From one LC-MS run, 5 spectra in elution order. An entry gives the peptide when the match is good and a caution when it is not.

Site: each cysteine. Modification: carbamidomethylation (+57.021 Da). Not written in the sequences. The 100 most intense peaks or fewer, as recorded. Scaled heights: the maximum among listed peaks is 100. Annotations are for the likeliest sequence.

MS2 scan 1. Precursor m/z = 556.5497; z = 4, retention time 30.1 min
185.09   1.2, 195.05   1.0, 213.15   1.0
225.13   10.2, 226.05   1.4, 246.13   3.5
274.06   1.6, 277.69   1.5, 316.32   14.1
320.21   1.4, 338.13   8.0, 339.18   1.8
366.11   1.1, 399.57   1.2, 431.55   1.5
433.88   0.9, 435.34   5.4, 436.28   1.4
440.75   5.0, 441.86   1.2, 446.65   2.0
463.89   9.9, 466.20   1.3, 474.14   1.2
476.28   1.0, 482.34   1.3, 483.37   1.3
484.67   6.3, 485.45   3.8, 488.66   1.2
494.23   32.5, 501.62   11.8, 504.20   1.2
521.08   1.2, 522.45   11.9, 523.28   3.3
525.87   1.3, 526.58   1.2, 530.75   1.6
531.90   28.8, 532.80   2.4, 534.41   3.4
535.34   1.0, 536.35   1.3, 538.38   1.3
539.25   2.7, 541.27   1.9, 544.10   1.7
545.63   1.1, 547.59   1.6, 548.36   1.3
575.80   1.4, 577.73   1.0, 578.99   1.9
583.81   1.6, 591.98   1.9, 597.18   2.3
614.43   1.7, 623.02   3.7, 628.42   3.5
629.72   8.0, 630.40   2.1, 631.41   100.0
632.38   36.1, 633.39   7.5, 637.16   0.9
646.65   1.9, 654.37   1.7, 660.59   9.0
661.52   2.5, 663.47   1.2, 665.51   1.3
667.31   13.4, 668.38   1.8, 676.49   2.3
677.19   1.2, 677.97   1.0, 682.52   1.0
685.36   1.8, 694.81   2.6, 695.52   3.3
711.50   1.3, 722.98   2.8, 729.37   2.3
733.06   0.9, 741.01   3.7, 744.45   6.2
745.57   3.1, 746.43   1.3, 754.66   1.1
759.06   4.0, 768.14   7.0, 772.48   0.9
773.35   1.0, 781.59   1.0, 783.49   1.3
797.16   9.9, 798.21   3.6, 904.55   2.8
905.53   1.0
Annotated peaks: 631.41 is y5 or b5 | 494.23 is b14+++ | 531.90 is y15+++ or b15+++ | 316.32 is b5++ or y5++ | 667.31 is y18+++ | 225.13 is b2 | 797.16 is y15++ or b15++ | 660.59 is b13++ | 338.13 is b3 | 744.45 is y6 | 435.34 is y3 | 534.41 is y4 | 745.57 is y6 M+1 | 904.55 is y7 | 436.28 is y3 M+1 | 905.53 is y7 M+1 | 535.34 is y4 M+1
Peptide call: SHIHRPGIAVGGHCIPVYPR, probability 99%

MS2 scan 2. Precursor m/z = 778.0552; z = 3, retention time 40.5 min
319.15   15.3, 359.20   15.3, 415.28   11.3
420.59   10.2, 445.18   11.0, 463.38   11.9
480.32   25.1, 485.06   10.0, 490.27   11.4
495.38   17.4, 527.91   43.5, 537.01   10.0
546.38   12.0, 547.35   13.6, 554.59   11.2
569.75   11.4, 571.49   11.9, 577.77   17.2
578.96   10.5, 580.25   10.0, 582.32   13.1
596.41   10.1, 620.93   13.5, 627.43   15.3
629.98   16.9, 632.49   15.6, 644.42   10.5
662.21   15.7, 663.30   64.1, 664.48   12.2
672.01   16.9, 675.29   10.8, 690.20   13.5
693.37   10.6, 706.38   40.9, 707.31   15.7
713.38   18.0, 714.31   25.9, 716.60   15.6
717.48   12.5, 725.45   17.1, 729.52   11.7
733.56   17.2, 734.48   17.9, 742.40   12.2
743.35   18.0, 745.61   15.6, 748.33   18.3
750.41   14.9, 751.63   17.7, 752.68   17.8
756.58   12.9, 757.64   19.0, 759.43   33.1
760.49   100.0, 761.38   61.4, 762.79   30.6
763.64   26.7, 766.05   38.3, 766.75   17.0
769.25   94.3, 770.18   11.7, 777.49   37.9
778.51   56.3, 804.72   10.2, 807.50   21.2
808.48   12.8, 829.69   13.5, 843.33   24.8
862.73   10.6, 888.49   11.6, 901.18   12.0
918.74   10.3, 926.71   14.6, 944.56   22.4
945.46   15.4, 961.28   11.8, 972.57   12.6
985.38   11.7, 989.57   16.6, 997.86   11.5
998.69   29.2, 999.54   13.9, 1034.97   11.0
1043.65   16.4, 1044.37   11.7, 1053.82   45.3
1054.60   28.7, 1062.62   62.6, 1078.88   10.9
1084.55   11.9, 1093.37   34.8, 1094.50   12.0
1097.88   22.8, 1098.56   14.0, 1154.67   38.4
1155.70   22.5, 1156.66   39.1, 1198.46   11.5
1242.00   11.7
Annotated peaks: nothing assigned
Peptide call: no peptide assigned

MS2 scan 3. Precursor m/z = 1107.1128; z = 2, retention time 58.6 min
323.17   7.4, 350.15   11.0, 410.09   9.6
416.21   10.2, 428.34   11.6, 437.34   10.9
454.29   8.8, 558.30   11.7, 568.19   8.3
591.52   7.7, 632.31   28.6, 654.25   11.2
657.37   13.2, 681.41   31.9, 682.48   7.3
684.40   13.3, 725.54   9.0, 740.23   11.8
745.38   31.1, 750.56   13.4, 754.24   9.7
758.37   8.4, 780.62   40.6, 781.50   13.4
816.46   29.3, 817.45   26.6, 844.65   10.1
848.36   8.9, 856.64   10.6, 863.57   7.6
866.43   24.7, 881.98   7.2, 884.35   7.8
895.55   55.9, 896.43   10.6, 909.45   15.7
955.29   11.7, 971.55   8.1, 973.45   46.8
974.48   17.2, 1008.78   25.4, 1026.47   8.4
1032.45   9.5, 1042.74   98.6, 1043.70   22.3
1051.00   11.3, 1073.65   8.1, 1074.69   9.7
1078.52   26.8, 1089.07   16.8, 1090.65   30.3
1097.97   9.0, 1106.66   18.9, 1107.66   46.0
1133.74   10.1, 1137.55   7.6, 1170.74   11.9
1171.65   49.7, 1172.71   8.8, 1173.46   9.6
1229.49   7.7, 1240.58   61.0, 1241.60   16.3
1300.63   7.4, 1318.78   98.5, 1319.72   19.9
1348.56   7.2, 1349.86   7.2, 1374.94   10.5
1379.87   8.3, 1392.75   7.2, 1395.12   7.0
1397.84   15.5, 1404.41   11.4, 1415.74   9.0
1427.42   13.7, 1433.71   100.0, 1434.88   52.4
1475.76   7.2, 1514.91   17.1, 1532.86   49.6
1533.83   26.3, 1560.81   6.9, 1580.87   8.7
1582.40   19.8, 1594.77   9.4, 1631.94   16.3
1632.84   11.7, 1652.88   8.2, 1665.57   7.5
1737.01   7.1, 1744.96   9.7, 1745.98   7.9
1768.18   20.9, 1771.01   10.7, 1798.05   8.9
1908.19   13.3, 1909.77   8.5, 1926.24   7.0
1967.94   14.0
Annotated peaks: 1433.71 is y13 | 1318.78 is y12 | 895.55 is b8 | 1434.88 is y13 M+1 | 1532.86 is y14 | 780.62 is b7 | 681.41 is b6 | 745.38 is y6 | 816.46 is y7 | 632.31 is y5 | 1533.83 is y14 M+1 | 1319.72 is y12 M+1 | 1631.94 is y15 | 1397.84 is b13 | 781.50 is b7 M+1 | 1632.84 is y15 M+1 | 896.43 is b8 M+1 | 416.21 is y3 | 1133.74 is y10 | 1744.96 is y16 | 1032.45 is y9 | 1415.74 is y13-H2O | 1097.97 is p-H2O++ | 1798.05 is b17 | 1379.87 is b13-H2O | 1745.98 is y16 M+1 | 591.52 is b11++ | 1300.63 is y12-H2O | 682.48 is b6 M+1 | 1926.24 is b18
Peptide call: KVQLLVVN(+0.98)GQTTDAITDQLR, probability 99%

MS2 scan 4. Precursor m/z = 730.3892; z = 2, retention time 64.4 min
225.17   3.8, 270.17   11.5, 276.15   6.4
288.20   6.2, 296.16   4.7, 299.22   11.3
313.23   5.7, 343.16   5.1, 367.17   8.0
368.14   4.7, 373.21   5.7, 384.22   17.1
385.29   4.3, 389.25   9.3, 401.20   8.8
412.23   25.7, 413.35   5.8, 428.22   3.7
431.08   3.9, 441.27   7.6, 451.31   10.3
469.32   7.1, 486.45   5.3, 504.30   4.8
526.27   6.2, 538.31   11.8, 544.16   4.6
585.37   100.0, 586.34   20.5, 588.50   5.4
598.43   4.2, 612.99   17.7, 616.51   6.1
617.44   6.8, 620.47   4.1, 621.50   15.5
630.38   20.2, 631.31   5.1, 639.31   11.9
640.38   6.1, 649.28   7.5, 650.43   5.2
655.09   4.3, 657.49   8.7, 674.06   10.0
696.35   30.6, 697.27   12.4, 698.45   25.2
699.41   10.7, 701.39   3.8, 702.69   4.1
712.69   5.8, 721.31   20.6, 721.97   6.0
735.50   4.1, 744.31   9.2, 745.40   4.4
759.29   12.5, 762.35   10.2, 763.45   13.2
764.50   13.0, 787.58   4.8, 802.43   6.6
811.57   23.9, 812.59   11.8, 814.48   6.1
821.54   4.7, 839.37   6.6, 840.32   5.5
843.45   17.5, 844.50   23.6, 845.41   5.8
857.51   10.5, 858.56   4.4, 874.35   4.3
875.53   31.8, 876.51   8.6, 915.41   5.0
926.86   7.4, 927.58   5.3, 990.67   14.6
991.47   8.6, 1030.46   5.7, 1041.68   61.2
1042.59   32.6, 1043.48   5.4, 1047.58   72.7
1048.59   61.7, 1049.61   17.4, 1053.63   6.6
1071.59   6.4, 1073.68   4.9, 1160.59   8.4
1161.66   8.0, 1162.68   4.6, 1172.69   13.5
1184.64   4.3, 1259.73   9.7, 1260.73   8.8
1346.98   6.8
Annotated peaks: 585.37 is y5 | 1041.68 is y9 | 1042.59 is y9 M+1 | 875.53 is b8 | 698.45 is y6 | 811.57 is y7 | 721.31 is p-H2O++ | 586.34 is y5 M+1 | 630.38 is y11++ | 1172.69 is y10 | 812.59 is y7 M+1 | 270.17 is b3-H2O | 699.41 is y6 M+1 | 857.51 is b8-H2O | 762.35 is b7 | 674.06 is y12++ | 1259.73 is y11 | 389.25 is y3 | 744.31 is b7-H2O | 401.20 is b4-H2O | 1260.73 is y11 M+1 | 876.51 is b8 M+1 | 649.28 is b6 | 1053.63 is b10-H2O | 276.15 is y2 | 1071.59 is b10 | 288.20 is b3 | 1184.64 is b11
Peptide call: ISSMN(+0.98)DLLPVLEK, probability 95%

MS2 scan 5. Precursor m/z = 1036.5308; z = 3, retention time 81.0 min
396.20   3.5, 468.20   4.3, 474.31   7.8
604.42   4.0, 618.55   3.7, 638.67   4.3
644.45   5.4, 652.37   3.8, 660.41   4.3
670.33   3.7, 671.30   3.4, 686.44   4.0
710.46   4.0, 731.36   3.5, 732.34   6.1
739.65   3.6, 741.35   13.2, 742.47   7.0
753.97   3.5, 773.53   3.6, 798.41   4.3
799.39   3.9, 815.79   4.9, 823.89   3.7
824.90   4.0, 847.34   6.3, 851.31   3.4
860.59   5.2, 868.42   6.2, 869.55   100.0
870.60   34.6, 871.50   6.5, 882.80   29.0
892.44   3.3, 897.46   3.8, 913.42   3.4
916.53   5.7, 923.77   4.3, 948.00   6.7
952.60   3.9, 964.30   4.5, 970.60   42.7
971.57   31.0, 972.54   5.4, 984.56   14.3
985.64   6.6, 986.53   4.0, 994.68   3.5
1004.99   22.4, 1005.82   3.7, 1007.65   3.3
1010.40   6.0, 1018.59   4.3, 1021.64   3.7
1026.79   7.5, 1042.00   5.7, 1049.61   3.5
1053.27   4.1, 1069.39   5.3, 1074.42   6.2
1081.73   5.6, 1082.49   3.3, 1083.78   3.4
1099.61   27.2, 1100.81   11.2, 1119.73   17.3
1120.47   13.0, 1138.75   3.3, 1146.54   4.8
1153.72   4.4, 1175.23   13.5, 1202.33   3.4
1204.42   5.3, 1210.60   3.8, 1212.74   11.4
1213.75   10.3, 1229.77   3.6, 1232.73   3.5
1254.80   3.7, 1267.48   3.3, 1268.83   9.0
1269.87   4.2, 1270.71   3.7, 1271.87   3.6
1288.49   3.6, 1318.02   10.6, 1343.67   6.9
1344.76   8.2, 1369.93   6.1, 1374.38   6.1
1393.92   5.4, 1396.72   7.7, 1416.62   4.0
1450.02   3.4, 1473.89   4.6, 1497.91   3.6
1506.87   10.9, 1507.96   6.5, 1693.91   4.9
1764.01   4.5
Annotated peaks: 869.55 is y8 | 970.60 is y9 | 870.60 is y8 M+1 | 971.57 is y9 M+1 | 882.80 is b18++ | 1099.61 is y10 | 1004.99 is b20++ or y18-H2O++ | 984.56 is b11 | 1175.23 is y22-H2O++ | 741.35 is b8 | 1120.47 is y20++ or b22++ | 1212.74 is y11 | 1100.81 is y10 M+1 | 1318.02 is b26++ | 1213.75 is y11 M+1 | 474.31 is y4 | 742.47 is b8 M+1 | 1343.67 is y12 | 985.64 is b11 M+1 | 644.45 is y6 | 1693.91 is b17 | 798.41 is b9 | 952.60 is y9-H2O | 1210.60 is b13 | 652.37 is b7-H2O | 670.33 is b7 | 1497.91 is y29++ | 1232.73 is b24++
Peptide call: IAADLDAAGADPQ(+0.98)LAIWAMIETPQAVLDAR, probability 50%

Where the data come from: The sample analysed here came from Cutibacterium granulosum DSM 20700. Proteins were digested with trypsin. Precursors were fragmented using CID; instrument: Orbitrap Fusion Lumos. The fragment scans are low resolution (about ±0.5 m/z).